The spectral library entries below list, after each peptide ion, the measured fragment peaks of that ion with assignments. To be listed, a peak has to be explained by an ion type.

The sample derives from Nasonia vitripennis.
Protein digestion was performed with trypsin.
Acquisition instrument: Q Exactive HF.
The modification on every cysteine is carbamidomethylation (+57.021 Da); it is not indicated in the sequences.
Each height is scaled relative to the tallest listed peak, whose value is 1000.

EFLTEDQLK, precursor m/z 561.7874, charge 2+
84.045:80 [immonium E-18]
84.081:189 [immonium K-17]
86.097:1000 [immonium L/I]
88.040:19 [immonium D]
101.071:66 [immonium Q]
102.055:89 [a(1)]
120.081:269 [immonium F]
129.102:291 [y(1)-18]
130.086:97 [y(1)-17]
147.112:224 [y(1)]
187.144:44 [int LT-28]
197.128:23 [int LT-18]
215.138:90 [int LT]
216.096:18 [int DQ-28]
244.093:18 [int DQ]
249.122:210 [a(2)]
259.107:59 [b(2)-18]
260.195:49 [y(2)]
277.119:96 [b(2)]
372.189:19 [b(3)-18]
474.183:21 [int TEDQ]
503.284:74 [y(4)]
614.313:24 [y(5)-18]
632.327:102 [y(5)]
733.370:252 [y(6)]
846.458:110 [y(7)]
Match confidence: 99%

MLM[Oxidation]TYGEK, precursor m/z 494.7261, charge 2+
74.061:16 [immonium T]
84.045:16 [immonium E-18]
84.081:119 [immonium K-17]
86.097:1000 [immonium L/I]
104.053:456 [immonium M]
129.102:276 [y(1)-18]
130.086:56 [y(1)-17]
136.075:53 [immonium Y]
147.112:136 [y(1)]
217.137:744 [a(2)]
245.132:116 [b(2)]
333.174:93 [y(3)]
397.208:21 [y(7)-64^2]
429.205:58 [y(7)^2]
597.286:169 [y(5)]
680.323:262 [y(6)-64]
726.311:21 [y(6)-18]
744.320:312 [y(6)]
793.407:79 [y(7)-64]
857.403:109 [y(7)]
Match confidence: 99%

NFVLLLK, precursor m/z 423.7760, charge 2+
72.081:377 [immonium V]
84.081:244 [immonium K-17]
86.097:1000 [immonium L/I]
87.056:189 [a(1)]
120.081:572 [immonium F]
129.102:366 [y(1)-18]
130.086:196 [y(1)-17]
147.112:420 [y(1)]
234.123:743 [a(2)]
242.185:57 [y(2)-18]
260.196:443 [y(2)]
262.117:138 [b(2)]
326.243:198 [int VLL]
360.228:45 [int FVL]
361.186:64 [b(3)]
373.280:278 [y(3)]
439.327:38 [int VLLL]
486.364:656 [y(4)]
585.432:359 [y(5)]
Match confidence: 95%

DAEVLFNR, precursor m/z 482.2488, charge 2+
72.081:438 [immonium V]
84.045:50 [immonium E-18]
86.097:1000 [immonium L/I]
87.056:85 [immonium N]
102.055:48 [immonium E]
112.087:35 [immonium R-17]
120.081:139 [immonium F]
158.093:40 [y(1)-17]
159.076:134 [a(2)]
175.119:167 [y(1)]
187.071:130 [b(2)]
316.113:80 [b(3)]
436.230:77 [y(3)]
549.315:123 [y(4)]
648.383:73 [y(5)]
777.430:44 [y(6)]
Match confidence: 99%